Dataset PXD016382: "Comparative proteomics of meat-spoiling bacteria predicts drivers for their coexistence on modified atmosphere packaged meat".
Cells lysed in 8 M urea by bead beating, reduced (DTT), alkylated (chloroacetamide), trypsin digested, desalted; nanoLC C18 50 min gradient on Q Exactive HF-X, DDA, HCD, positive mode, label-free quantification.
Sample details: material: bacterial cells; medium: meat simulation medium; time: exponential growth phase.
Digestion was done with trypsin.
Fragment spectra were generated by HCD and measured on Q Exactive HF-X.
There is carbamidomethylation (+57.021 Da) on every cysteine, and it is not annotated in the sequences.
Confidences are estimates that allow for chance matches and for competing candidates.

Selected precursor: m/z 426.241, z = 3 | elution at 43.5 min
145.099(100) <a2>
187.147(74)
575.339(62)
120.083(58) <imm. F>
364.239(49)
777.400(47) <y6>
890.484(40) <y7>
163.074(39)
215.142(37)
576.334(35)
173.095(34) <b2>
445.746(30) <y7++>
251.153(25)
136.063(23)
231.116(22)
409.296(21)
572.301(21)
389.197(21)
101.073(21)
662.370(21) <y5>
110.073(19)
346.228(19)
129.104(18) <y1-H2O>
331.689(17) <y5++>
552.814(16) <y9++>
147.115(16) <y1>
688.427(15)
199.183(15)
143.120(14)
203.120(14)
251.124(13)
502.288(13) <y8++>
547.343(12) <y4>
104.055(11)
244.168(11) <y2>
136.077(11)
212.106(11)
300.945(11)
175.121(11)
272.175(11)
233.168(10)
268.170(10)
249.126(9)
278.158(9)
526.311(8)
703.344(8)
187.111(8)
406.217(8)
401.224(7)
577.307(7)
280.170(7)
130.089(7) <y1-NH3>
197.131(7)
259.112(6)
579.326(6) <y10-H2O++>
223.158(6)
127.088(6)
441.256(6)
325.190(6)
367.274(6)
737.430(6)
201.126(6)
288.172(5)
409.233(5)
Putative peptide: TATLLN[Deamidated]DRFPK, 0.99
Elemental formula: C57H93N15O18 | Monoisotopic mass: 1275.6823 Da | Explained intensity: 36% | Cleavages seen: 8 of 10 | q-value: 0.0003 | Measured neutral mass: 1275.701 Da | Order taken from the database: T1-A2, R8-F9